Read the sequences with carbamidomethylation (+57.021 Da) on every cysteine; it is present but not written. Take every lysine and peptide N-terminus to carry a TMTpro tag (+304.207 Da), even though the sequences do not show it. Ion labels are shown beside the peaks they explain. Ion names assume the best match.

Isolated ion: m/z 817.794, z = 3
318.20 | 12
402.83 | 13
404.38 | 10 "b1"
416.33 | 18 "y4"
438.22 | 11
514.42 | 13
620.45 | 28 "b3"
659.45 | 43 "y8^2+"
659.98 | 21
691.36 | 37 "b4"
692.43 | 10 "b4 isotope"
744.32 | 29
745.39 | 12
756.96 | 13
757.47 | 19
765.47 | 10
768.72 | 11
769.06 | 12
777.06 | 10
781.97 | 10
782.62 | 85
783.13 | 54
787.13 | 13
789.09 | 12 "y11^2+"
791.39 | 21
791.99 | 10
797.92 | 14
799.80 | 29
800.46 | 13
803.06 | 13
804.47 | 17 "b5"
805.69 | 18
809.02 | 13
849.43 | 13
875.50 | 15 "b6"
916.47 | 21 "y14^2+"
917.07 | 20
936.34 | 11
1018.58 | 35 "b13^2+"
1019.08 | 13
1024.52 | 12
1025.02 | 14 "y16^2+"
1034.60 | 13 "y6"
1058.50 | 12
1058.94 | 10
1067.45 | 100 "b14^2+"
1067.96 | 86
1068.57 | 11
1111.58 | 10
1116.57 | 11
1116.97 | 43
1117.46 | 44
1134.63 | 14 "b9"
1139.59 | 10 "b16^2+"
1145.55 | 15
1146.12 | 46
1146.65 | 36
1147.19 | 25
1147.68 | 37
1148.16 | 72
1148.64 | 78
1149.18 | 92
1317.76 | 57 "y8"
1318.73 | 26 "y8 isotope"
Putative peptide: VTDALASTAPWWKPGSR (99%)
Elemental formula: C100[13C]14H177N25[15N]4O30
Theoretical neutral mass: 2450.3567 Da
Share of listed intensity explained: 29%
Cleavages seen: 10 of 16
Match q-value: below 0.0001
Observed mass: 2450.360 Da
Residues whose order the peaks leave open: T2-D3, S7-A9, P10-W11, W12-K13, G15-S16

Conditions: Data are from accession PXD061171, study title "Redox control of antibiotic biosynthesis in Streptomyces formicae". The biological source of the sample is Streptomyces formicae. The sample: material: whole-cell biomass; medium: SFM agar; time: 5 days growth. Digestion: trypsin. Instrument used: Orbitrap Eclipse. Fragmentation used: CID. Fragment tolerance: 0.5 m/z.